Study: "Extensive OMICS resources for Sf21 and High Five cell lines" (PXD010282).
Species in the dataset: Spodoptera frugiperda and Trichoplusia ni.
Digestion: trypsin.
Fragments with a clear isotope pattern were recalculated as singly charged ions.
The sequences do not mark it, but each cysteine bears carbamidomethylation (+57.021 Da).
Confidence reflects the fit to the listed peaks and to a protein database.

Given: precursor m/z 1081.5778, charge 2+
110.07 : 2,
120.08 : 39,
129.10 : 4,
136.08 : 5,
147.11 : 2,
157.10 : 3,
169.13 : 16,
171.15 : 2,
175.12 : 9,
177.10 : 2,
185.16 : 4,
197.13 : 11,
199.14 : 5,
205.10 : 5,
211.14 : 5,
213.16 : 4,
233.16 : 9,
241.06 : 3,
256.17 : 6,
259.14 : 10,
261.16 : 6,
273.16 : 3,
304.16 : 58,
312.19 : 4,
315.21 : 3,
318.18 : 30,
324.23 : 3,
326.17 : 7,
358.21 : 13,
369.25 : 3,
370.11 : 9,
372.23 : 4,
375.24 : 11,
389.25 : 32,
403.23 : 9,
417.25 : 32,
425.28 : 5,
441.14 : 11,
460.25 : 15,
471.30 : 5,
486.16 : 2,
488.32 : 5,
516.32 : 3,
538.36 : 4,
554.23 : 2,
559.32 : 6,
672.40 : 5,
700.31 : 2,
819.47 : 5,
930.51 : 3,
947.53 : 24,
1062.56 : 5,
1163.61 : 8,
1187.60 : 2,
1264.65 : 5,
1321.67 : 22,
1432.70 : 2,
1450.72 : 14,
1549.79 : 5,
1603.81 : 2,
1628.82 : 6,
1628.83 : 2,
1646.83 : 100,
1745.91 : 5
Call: VGFIVPVEGTTDQFLVGVER
Posterior probability: 0.98
Modifications: none
Elemental formula: C99H156N24O30
Calculated monoisotopic mass: 2161.1419 Da
Precursor mass error: -0.4 ppm
Intensity explained: 81%
Cleavages seen: 17 of 19
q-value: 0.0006
Fragment matches: 120.08 [Imm-F], 129.10 [a(2)], 157.10 [b(2)], 169.13 [int. VP-CO], 175.12 [y(1)], 177.10 [int. GF-CO], 185.16 [int. IV-CO], 197.13 [int. VP], 205.10 [int. GF], 213.16 [int. IV], 233.16 [int. FI-CO], 256.17 [int. VGV], 261.16 [int. FI], 304.16 [b(3)], 318.18 [int. GFI], 326.17 [int. PVE], 369.25 [int. LVGV], 389.25 [a(4)], 403.23 [y(3)], 417.25 [b(4)], 460.25 [y(4)], 488.32 [a(5)], 516.32 [b(5)], 559.32 [y(5)], 672.40 [y(6)], 819.47 [y(7)], 930.51 [y(8)-NH3], 947.53 [y(8)], 1062.56 [y(9)], 1163.61 [y(10)], 1264.65 [y(11)], 1321.67 [y(12)], 1432.70 [y(13)-H2O], 1450.72 [y(13)], 1549.79 [y(14)], 1628.83 [y(15)-H2O], 1646.83 [y(15)], 1745.91 [y(16)]